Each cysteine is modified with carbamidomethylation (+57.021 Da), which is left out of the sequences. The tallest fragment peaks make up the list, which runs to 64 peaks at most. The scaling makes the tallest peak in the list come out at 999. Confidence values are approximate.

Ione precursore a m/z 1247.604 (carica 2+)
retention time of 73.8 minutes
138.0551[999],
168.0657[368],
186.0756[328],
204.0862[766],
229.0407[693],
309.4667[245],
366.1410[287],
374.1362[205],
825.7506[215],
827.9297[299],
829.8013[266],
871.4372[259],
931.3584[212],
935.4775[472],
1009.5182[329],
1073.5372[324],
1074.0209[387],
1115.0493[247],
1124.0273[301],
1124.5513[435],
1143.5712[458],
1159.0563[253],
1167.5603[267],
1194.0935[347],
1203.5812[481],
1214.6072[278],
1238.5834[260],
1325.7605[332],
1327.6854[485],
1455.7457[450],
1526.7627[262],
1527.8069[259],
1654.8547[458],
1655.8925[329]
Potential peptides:
#1 KLSELDDRADALQAGASQFETSAA, probability 90%
PTMs: none | Formula: C104H168N30O41 | Monoisotopic mass: 2493.1983 Da | Matched intensity: 43% | Bond coverage: 11 of 23 | Neutral mass: 2493.193 Da | Order not shown by the fragments: K1-D10, G15-A16, F19-E20
Interpreted peaks: b16++ at 827.9297; b17++ at 871.4372; b18++ at 935.4775; b20++ at 1073.5372; b21-H2O++ at 1115.0493; b21++ at 1124.0273; b10 at 1143.5712; b22-NH3++ at 1159.0563; b22++ at 1167.5603; b23-H2O++ at 1194.0935; b11 at 1214.6072; parent-H2O++ at 1238.5834; b12 at 1327.6854; b13 at 1455.7457; b14 at 1526.7627; b16 at 1654.8547

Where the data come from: Species: Homo sapiens. Experimental condition: material: frontal cortex; clinical group: Alzheimer's disease. Protein cleavage by Lys-N. MS/MS on Orbitrap Eclipse, fragmentation by HCD.